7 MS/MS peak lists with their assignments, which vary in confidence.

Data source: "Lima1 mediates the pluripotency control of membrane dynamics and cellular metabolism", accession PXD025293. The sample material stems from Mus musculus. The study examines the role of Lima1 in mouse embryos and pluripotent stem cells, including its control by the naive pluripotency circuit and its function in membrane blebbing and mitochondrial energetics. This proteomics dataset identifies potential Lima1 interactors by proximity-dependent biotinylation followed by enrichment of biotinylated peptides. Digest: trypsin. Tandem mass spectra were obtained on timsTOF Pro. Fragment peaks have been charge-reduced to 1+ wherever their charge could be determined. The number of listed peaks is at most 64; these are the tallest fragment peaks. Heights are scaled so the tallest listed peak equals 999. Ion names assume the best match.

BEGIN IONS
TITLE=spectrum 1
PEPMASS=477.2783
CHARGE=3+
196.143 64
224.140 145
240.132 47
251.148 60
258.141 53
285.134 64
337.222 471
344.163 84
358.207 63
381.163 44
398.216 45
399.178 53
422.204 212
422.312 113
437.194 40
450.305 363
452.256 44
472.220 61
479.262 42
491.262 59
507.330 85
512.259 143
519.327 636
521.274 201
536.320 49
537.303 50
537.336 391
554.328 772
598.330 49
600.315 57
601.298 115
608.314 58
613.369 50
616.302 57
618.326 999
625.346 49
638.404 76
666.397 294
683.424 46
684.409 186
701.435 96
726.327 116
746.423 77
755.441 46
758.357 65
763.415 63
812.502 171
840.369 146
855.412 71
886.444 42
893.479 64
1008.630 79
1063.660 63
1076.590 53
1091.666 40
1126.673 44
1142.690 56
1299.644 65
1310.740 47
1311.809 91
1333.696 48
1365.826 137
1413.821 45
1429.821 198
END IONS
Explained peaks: 422.20 y3, 521.27 y4, 618.33 y5, 746.42 y6, 893.48 y7, 537.34 b5, 684.41 b6, 812.50 b7, 1008.63 b9, 258.14 y2-NH3, 358.21 y3-CH4SO, 554.33 y5-CH4SO, 601.30 y5-NH3, 224.14 b2-H2O, 337.22 b3-H2O, 450.31 b4-H2O, 519.33 b5-H2O, 666.40 b6-H2O, 1091.67 b10-CH4SO, 1429.82 p, 344.16 int(PVM[Oxidation]), 472.22 int(PVM[Oxidation]Q)
Rank 1: QLLLS[Dehydrated]FKPVM[Oxidation]QK (prob. 0.35) or anything else (prob. 0.65)

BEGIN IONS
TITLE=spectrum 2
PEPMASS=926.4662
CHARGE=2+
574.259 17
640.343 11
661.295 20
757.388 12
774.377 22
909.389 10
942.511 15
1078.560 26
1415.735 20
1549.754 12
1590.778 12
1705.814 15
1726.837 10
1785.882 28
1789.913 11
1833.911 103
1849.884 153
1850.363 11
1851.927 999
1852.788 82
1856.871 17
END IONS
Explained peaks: 640.34 y5, 1078.56 y9, 1415.74 y12, 574.26 b5, 661.30 b6, 774.38 b7, 1705.81 b15, 1851.93 p
Rank 1: STTFHSLPNLNHELNK (prob. 0.90)

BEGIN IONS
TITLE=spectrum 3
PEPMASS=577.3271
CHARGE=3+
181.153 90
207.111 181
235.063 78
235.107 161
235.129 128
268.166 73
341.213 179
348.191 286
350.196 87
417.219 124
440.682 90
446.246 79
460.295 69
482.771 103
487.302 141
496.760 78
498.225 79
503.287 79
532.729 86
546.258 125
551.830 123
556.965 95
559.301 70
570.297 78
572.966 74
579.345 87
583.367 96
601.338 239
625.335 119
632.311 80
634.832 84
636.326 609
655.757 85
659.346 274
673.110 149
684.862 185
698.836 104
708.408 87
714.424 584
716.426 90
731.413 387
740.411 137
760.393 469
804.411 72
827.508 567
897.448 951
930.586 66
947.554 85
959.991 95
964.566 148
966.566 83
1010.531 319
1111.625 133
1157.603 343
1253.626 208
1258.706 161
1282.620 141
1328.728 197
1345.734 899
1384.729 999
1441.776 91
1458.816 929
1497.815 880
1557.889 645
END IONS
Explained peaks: 487.30 y5, 601.34 y6, 714.42 y7, 827.51 y8, 964.57 y9, 1111.63 y10, 1258.71 y11, 1345.73 y12, 1458.82 y13, 1557.89 y14, 1441.78 y13-NH3, 348.19 int(LSF)
Rank 1: ATVLSFFHILNGAALR (prob. 0.99)

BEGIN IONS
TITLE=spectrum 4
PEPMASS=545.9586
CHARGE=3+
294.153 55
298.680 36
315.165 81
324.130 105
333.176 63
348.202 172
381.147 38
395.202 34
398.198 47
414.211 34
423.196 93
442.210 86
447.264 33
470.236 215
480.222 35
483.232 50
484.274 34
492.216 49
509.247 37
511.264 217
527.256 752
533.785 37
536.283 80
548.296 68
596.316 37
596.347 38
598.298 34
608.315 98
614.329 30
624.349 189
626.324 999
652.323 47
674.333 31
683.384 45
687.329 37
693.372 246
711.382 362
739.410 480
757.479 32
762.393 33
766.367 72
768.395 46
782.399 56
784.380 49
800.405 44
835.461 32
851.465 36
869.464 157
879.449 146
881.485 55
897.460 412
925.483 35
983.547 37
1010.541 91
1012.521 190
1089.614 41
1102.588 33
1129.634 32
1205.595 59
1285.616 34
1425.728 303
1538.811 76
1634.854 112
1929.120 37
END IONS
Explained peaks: 333.18 y3, 470.24 y4, 527.26 y5, 626.32 y6, 739.41 y7, 925.48 y8, 1012.52 y9, 1425.73 y12, 1538.81 y13, 348.20 b3, 511.26 b4, 624.35 b5, 711.38 b6, 897.46 b7, 1010.54 b8, 315.17 y3-H2O, 509.25 y5-H2O, 608.32 y6-H2O, 693.37 b6-H2O, 879.45 b7-H2O, 683.38 a6, 869.46 a7, 294.15 int(VGH), 324.13 int(GHE), 414.21 int(LHY), 423.20 int(VGHE)
Rank 1: PLHYISWLVGHEGK (prob. 0.99)

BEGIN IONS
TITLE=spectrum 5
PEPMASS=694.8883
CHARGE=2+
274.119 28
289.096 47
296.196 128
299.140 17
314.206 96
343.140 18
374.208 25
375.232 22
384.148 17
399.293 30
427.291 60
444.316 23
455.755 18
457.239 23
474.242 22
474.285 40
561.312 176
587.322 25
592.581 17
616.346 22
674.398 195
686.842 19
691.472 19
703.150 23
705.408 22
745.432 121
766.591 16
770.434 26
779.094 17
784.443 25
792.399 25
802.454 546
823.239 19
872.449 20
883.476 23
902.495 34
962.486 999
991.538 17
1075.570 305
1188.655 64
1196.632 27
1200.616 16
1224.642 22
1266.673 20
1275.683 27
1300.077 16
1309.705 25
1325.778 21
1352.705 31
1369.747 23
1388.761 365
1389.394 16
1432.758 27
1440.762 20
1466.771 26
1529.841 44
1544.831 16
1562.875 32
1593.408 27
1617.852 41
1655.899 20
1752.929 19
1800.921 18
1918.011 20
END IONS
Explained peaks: 474.29 y3, 561.31 y4, 674.40 y5, 745.43 y6, 802.45 y7, 962.49 y8, 1075.57 y9, 1188.66 y10, 1275.68 y11, 314.21 b3, 427.29 b4, 587.32 b5, 784.44 y7-H2O, 296.20 b3-H2O, 399.29 a4, 1388.76 p, 274.12 int(IC[Carbamidomethyl]), 289.10 int(C[Carbamidomethyl]GA)
Rank 1: LSLIC[Carbamidomethyl]GALSWLR (prob. 0.99)

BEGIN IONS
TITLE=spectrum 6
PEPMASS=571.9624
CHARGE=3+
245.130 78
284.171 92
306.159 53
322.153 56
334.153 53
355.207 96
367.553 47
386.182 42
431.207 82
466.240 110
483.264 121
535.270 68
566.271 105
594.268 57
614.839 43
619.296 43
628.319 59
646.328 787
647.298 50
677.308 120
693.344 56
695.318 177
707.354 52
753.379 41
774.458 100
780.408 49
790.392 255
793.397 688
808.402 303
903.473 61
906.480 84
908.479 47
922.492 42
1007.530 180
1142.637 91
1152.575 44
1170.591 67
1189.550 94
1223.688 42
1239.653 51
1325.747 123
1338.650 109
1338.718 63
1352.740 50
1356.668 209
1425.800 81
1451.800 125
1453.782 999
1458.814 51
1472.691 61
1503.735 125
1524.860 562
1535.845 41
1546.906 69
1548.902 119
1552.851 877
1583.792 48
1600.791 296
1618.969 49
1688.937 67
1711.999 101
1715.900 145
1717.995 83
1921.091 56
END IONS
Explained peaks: 284.17 y2, 355.21 y3, 483.26 y4, 646.33 y5, 793.40 y6, 906.48 y7, 1007.53 y8, 1170.59 y9, 1356.67 y10, 1503.74 y11, 1600.79 y12, 707.35 b5, 808.40 b6, 466.24 y4-NH3, 1152.58 y9-H2O, 1338.65 y10-H2O, 790.39 b6-H2O, 903.47 b7-H2O, 780.41 a6, 245.13 int(PF), 306.16 int(FW-CO), 334.15 int(FW), 431.21 int(PFW), 594.27 int(PFWY), 695.32 int(PFWYT)
Rank 1: LPFWYTLFYQAHK (prob. 0.99)

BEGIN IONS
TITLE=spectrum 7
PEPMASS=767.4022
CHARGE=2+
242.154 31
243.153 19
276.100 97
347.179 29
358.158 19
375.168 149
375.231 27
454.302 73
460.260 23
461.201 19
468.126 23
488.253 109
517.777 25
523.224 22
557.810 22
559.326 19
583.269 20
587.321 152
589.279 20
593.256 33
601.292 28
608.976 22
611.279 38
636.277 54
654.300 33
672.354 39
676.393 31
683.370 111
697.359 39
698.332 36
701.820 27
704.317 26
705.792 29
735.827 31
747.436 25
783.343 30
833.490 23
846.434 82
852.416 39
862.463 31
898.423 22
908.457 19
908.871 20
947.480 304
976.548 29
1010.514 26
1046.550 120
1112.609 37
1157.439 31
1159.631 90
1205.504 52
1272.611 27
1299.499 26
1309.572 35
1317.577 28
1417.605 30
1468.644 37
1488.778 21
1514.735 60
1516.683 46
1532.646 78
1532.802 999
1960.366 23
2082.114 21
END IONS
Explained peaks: 454.30 y4, 683.37 y7, 846.43 y8, 947.48 y9, 1046.55 y10, 1159.63 y11, 276.10 b2, 375.17 b3, 488.25 b4, 587.32 b5, 908.46 b8, 460.26 a4, 559.33 a5
Rank 1: M[Oxidation]QVLVTYGGDPIPK (prob. 0.99)